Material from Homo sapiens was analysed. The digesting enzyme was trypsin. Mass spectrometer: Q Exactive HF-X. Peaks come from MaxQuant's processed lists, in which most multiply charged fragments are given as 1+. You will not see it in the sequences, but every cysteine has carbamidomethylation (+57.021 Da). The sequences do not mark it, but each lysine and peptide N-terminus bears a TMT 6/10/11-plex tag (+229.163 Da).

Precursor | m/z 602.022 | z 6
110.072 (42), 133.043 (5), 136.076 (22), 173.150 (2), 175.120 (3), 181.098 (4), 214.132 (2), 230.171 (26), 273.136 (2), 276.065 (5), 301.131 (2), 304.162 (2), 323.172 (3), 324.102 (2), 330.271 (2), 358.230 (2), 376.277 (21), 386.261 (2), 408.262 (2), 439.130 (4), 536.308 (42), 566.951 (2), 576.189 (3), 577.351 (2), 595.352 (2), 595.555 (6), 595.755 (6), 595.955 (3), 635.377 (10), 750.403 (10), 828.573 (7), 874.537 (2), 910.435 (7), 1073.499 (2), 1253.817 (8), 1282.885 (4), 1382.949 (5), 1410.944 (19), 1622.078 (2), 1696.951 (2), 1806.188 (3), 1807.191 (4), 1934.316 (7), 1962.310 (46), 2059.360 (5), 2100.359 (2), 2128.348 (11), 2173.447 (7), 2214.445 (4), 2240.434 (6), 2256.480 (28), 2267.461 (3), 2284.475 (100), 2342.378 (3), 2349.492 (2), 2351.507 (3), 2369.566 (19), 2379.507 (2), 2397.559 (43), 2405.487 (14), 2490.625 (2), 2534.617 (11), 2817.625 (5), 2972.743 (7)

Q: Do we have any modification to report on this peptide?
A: Negative.

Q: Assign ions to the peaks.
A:
- 376.277: y1 +K
- 536.308: y2 +C
- 635.377: y3 +V
- 750.403: y4 +D
- 910.435: y5 +C
- 1073.499: y6 +Y
- 358.230: b1 +Q
- 828.573: b3 +LK
- 1282.885: b5 +PK
- 1410.944: b6 +Q
- 1962.310: b9 +PPK
- 2059.360: b10 +P
- 2284.475: b12 +PQ
- 2397.559: b13 +I
- 2534.617: b14 +H
- 2972.743: b17 +YCD
- 2267.461: b12-17
- 1382.949: a6
- 1934.316: a9
- 2256.480: a12
- 2369.566: a13
- 273.136: int(HY-28)
- 276.065: int(CD)
- 301.131: int(HY)
- 323.172: int(QPP)
- 324.102: int(YC)
- 439.130: int(YCD)
- 576.189: int(HYCD)
- 874.537: int(PPKPPQ)
- 110.072: imm. H
- 133.043: imm. C(cam)
- 136.076: imm. Y
- 230.171: cleaved tag

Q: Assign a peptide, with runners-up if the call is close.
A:
1. QLKPKQPPKPPQIHYCDVCK [almost certain, 99%]

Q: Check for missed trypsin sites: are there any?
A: After K5; 1 in total.